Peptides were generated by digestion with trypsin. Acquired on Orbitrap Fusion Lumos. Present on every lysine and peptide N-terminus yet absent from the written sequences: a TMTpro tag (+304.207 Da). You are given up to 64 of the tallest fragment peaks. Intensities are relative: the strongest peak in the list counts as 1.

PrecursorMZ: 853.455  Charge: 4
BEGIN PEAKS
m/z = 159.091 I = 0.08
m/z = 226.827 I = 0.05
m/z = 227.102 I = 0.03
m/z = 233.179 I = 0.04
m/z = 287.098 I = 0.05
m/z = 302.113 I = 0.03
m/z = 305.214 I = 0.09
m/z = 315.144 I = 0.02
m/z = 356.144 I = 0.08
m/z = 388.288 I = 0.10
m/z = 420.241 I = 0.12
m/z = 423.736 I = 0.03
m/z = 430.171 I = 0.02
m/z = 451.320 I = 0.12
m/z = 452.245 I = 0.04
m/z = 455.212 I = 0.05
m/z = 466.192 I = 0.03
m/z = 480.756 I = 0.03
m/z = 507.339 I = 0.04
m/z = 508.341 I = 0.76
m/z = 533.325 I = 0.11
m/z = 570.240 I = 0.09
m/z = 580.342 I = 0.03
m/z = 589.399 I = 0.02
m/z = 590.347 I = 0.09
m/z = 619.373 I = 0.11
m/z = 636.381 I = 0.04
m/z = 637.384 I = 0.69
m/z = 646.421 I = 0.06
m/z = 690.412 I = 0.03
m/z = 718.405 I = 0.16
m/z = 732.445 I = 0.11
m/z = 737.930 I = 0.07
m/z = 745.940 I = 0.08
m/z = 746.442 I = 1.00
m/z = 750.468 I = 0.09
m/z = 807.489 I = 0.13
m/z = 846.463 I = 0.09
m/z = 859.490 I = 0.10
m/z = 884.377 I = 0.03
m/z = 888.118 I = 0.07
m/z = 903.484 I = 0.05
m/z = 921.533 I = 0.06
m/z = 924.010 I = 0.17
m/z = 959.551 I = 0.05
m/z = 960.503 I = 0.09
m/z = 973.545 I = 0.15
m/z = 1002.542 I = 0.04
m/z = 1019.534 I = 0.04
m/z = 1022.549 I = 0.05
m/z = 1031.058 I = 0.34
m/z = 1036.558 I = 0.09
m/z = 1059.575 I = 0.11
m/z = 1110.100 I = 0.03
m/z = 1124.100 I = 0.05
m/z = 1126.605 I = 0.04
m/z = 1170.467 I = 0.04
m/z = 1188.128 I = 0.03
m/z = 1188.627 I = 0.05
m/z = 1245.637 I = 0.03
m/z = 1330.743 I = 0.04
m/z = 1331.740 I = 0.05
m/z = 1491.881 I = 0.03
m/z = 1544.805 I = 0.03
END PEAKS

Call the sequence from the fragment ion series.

The precursor at m/z 853.455 with charge 4+ has a neutral mass of 3409.791 Da.

In the y series, reading runs from the C-terminus and begins at water plus a proton (19.018):
y1 451.320: +432.302 = K(+304.21)
y2 508.341: +57.021 = G
y3 637.384: +129.043 = E
y4 750.468: +113.084 = L/I
y5 807.489: +57.021 = G
y6 921.533: +114.044 = N
y7 1036.558: +115.025 = D
Beyond the last y ion, up to the whole peptide (MH+): 2374.24 = a gap that this step does not resolve

In the b series, reading runs from the N-terminus and begins at a proton (1.007):
b1 420.241: +419.234 = D with the terminal +304.21
b2 533.325: +113.084 = L/I
b3 590.347: +57.022 = G
b4 718.405: +128.058 = Q
b5 846.463: +128.058 = Q
b6 903.484: +57.021 = G
b7 960.503: +57.019 = G
b8 1059.575: +99.072 = V
b9 1491.881: +432.306 = K(+304.21)

b 1491.881 plus y 1036.558 differs from the neutral mass plus two protons by 883.37 = a gap that this step does not resolve

Combined: DLGQQGGVK[gap 883.37]DNGLEGK. These steps give only the mass of each gap. Any L could be I.

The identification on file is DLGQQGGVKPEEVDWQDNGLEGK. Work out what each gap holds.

883.37 = PEEVDWQ (calculated 883.371)
The peptide's calculated mass is 3409.794 Da.

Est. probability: 0.99
Annotation: 159.091: imm W, 227.102: int PE, 287.098: int DNG, 302.113: int DW, 305.214: intact tag, 315.144: int WQ, 356.144: int PEE, 420.241: b1, 430.171: int DWQ, 451.320: y1, 455.212: int PEEV, 508.341: y2, 533.325: b2, 570.240: int PEEVD, 589.399: int GVK, 590.347: b3, 619.373: y3-H2O, 637.384: y3, 646.421: int GGVK, 690.412: a4, 718.405: b4, 737.930: b9-NH3(2+), 746.442: b9(2+), 750.468: y4, 807.489: y5, 846.463: b5, 859.490: b11(2+), 903.484: b6, 921.533: y6, 924.010: b12(2+), 960.503: b7, 973.545: b13(2+), 1019.534: y7-NH3, 1022.549: b14-NH3(2+), 1031.058: b14(2+), 1036.558: y7, 1059.575: b8, 1124.100: b15(2+), 1188.128: b16(2+), 1188.627: b16(2+) iso1, 1245.637: b17(2+), 1491.881: b9